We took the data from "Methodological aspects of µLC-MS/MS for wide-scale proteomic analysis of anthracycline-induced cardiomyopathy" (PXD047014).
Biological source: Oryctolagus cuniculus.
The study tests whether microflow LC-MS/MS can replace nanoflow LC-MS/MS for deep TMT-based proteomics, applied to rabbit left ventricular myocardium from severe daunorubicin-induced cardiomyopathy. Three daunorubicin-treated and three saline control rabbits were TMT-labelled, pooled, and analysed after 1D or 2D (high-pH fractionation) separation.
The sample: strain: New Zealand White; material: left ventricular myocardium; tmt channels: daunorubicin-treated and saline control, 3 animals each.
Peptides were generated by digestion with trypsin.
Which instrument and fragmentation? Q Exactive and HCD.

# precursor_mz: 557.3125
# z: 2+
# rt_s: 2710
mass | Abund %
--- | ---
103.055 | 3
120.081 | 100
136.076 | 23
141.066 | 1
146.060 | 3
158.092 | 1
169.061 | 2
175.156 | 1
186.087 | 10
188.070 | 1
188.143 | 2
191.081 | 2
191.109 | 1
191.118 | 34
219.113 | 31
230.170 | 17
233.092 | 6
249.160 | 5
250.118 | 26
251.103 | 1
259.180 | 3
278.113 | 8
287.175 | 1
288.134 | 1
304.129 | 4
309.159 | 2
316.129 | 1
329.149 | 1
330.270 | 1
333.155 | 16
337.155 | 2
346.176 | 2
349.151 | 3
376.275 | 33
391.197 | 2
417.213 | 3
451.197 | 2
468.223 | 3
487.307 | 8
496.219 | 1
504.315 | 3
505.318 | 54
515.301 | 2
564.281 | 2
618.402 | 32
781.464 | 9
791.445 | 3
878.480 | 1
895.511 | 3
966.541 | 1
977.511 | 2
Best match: FANYIEK[TMT6plex]
P(correct): 99%
Mods: a TMT 6/10/11-plex tag on K7 | Formula: C50[13C]4H81N10[15N]O14 | Calculated mass: 1112.6069 Da | Error: +3.2 ppm | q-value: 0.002 | Observed mass: 1112.610 Da | Order not fixed by the main ion series: none
Matched peaks: imm(F) 120.081, imm(Y) 136.076, int. AN-CO 158.092, int. AN 186.087, a2 191.118, b2 219.113, intact tag 230.170, int. NY-CO 250.118, int. NY 278.113, b3-NH3 316.129, b3 333.155, int. ANY 349.151, y1 376.275, int. NYI 391.197, a4 468.223, y2-H2O 487.307, b4 496.219, y2 505.318, y3 618.402, y4 781.464, y5-NH3 878.480, y5 895.511, y6 966.541